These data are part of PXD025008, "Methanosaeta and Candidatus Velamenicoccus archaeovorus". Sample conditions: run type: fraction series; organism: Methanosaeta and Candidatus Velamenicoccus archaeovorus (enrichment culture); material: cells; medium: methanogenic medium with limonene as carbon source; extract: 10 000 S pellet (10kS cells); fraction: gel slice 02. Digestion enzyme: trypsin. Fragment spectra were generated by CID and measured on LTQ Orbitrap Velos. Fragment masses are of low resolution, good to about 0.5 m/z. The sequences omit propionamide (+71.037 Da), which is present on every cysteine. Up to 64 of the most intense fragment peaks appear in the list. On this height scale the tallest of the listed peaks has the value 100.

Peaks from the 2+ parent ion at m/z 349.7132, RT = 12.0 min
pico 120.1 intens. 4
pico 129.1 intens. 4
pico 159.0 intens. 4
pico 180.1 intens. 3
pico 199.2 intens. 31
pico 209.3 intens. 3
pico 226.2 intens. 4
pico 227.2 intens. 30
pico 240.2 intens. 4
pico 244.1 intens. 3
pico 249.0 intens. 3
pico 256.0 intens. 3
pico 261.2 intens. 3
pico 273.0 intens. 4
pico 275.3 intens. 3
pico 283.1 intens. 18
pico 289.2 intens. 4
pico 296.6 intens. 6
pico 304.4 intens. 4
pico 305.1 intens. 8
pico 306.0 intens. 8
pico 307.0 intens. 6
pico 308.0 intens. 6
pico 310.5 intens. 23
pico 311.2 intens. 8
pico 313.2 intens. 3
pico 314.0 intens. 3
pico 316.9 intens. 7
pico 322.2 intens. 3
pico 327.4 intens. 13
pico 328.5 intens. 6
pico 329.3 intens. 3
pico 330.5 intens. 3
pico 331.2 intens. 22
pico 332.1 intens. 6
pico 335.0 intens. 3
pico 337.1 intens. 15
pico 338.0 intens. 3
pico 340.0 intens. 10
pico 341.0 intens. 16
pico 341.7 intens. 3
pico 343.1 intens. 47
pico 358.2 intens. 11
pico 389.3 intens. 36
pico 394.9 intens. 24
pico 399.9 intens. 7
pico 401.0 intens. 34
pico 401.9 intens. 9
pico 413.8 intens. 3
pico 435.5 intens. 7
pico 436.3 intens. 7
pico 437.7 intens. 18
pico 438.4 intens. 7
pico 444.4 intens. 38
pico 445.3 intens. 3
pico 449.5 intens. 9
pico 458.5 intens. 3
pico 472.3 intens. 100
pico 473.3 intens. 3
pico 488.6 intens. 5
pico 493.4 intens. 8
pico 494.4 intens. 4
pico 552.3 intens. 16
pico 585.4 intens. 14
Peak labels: 261.2 -> y3 | 358.2 -> y4 | 472.3 -> y5 | 585.4 -> y6 | 227.2 -> b2 | 438.4 -> b4 | 552.3 -> b6 | 129.1 -> y1-H2O | 244.1 -> y3-NH3 | 199.2 -> a2 | 313.2 -> a3 | 341.0 -> precursor-H2O^2 | 473.3 -> y5 isotope
Sequences that fit:
1. IINPGGK 0.95
Precursor mass error: -0.6 ppm; Matched intensity: 33%; Residues the ladder does not order: none